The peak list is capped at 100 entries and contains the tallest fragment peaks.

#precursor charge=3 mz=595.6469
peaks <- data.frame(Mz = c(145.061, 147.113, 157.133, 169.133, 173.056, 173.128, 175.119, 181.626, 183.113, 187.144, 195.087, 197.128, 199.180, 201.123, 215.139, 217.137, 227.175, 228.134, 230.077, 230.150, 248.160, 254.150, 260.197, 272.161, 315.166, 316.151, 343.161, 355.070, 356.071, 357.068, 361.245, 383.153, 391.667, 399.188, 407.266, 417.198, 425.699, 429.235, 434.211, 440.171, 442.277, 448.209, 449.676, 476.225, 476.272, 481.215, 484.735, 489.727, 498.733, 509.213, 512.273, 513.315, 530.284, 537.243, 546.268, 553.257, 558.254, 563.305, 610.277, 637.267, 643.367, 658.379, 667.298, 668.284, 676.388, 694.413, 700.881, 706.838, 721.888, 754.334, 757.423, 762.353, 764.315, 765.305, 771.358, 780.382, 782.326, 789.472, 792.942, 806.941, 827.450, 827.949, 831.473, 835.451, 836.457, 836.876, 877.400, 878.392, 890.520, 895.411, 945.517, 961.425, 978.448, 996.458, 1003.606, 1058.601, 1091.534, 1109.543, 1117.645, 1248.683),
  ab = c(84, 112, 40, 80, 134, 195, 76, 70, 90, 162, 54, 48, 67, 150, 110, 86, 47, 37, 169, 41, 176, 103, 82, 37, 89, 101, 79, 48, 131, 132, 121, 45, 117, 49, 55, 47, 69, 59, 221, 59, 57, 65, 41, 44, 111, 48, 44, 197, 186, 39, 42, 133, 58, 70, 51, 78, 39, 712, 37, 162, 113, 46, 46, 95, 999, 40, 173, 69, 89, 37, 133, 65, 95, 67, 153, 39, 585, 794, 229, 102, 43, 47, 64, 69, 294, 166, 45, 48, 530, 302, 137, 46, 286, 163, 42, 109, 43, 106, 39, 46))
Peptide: N[Deamidated]GGLGHMNITLLSDLTK
P(correct): 99%
Also possible: -
Mods: deamidation on N1
Chemical formula: C76H129N21O26S
Monoisotopic mass: 1783.9138 Da
Error: +2.8 ppm
Backbone bonds with an ion: 15 of 16
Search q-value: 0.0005
Protein: Thioredoxin-dependent peroxide reductase, mitochondrial (Prdx3, G3H7R4)
Protein positions: 151-167
Precursor neutral mass: 1783.919 Da
Annotation: 676.388: y6+, 789.472: y7+, 563.305: y5+, 782.326: b8+, 890.520: y8+, 895.411: b9+, 978.448: b10-H2O+, 489.727: b10-H2O++, 173.128: int. LS-CO, 498.733: b10++, 248.160: y2+, 230.077: b3+, 996.458: b10+, 187.144: int. IT-CO, 201.123: int. LS, 173.056: b2+, 361.245: y3+, 391.667: b8++, 147.113: y1+, 476.272: y4+, 215.139: int. IT, 1109.543: b11+, 806.941: y15++, 316.151: int. LSD, 764.315: b8-H2O+, 668.284: b7+, 183.113: int. LS-H2O, 315.166: a4+, 721.888: y13++, 145.061: a2+, 343.161: b4+, 537.243: b6+, 835.451: y16++, 199.180: int. LL-CO, 765.305: b8-NH3+, 448.209: b9++, 429.235: int. LLSD, 440.171: int. GHMN, 195.087: int. GH, 197.128: int. IT-H2O, 227.175: int. LL, 417.198: int. SDLT, 658.379: y6-H2O+, 1248.683: y11+, 383.153: b5-NH3+, 877.400: b9-H2O+, 1091.534: b11-H2O+, 1003.606: y9+, 230.150: y2-H2O+, 1117.645: y10+, 228.134: int. NI, 754.334: a8+

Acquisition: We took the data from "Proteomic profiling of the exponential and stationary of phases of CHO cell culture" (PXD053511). The material is from Cricetulus griseus. Proteins were cut into peptides with trypsin. Mass spectrometer: Orbitrap Eclipse. Fragmentation method: HCD.